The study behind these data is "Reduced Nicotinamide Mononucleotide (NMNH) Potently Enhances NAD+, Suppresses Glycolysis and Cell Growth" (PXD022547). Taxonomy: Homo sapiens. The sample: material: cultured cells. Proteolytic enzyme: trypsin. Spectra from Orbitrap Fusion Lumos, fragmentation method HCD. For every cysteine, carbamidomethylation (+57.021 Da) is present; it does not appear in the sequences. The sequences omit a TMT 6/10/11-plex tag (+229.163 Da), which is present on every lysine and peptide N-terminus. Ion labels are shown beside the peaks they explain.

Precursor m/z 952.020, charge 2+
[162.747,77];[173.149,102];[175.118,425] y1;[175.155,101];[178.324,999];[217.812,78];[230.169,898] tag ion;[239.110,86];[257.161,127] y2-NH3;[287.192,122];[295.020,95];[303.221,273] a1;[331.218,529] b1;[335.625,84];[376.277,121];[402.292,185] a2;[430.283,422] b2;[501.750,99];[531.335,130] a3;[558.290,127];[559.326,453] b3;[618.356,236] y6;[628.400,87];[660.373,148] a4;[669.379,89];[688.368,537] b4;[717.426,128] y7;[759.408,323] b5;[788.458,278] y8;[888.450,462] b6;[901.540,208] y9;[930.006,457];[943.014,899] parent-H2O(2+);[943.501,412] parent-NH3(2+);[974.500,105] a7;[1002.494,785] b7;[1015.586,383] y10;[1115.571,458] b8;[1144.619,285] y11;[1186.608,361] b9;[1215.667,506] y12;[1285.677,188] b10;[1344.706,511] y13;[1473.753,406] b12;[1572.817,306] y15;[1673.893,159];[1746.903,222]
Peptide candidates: {"TVEEAENIAVTSGVVR": "high, 99%"}
Monoisotopic mass: 1902.0261 Da
Explained intensity: 79%
Bonds covered: 12 of 15
Neutral mass: 1902.025 Da
Order not fixed by the main ion series: T11-S12, G13-V15